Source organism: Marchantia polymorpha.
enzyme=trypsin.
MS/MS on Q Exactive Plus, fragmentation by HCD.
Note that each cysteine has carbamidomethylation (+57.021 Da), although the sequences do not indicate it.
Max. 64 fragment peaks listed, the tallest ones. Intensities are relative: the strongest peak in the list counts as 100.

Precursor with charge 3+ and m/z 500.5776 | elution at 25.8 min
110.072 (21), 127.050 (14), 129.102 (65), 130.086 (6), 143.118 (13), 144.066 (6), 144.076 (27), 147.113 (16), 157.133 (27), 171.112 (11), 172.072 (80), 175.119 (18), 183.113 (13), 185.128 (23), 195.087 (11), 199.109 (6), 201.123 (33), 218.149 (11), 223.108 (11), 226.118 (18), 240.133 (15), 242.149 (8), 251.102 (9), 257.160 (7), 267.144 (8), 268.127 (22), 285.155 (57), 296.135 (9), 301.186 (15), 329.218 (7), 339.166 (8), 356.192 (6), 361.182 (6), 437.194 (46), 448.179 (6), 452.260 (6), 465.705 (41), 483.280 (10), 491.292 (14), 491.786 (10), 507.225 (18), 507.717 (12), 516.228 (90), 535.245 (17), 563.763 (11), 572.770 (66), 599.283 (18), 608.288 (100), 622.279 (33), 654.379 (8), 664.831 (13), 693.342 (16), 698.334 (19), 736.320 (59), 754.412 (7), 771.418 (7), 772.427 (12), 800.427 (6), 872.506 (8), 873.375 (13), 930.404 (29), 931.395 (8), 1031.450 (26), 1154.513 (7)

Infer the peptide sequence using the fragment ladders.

Taking the precursor at m/z 500.5776 with its charge of 3+, we get a neutral mass of 1498.711 Da.

y series, C-terminal residue first, counted from water plus a proton (19.018):
y1 175.119: +156.101 = R
y 361.182: +186.063 = a mass that would fit W, or A + D, or E + G
y 535.245: +174.063 = maybe S + S
y 622.279: +87.034 = S
y 736.320: +114.041 = N
y 873.375: +137.055 = H
y 930.404: +57.029 = G
y 1031.450: +101.046 = T
The whole peptide (MH+) lies 468.27 above the last y ion, matching an open gap

b series, reading in from the N-terminus, initial value a proton (1.007):
b2 172.072: +171.065 = a mass that would fit G + N
b3 285.155: +113.083 = L/I
b4 356.192: +71.037 = A

Joining the ladders at b 356.192 and y 1031.450: 113.08 = L/I

Sequence with mass gaps: (171.065 Da)LALTGHNS(174.063 Da)(186.063 Da)R. Read L as L or I.

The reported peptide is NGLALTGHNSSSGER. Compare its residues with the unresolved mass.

- NG: calculated 171.064, observed 171.065
- SS: calculated 174.064, observed 174.063
- GE: calculated 186.064, observed 186.063
Calculated mass 1498.712 Da; observed 1498.711 Da.

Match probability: 99%
Interpreted peaks:
  110.072 imm(H)
  143.118 int GL-CO
  144.076 a2
  157.133 int LA-CO
  171.112 int GL
  172.072 b2
  175.119 y1
  185.128 int LA
  195.087 int GH
  242.149 int GLA
  257.160 a3
  267.144 b3-H2O
  268.127 y5 2+
  285.155 b3
  296.135 int TGH
  339.166 b4-NH3
  356.192 b4
  361.182 y3
  437.194 y8 2+
  465.705 y9 2+
  507.225 y10-H2O 2+
  507.717 y10-NH3 2+
  516.228 y10 2+
  535.245 y5
  563.763 y11-H2O 2+
  572.770 y11 2+
  599.283 y12-H2O 2+
  608.288 y12 2+
  622.279 y6
  664.831 y13 2+
  693.342 y14 2+
  736.320 y7
  873.375 y8
  930.404 y9
  1031.450 y10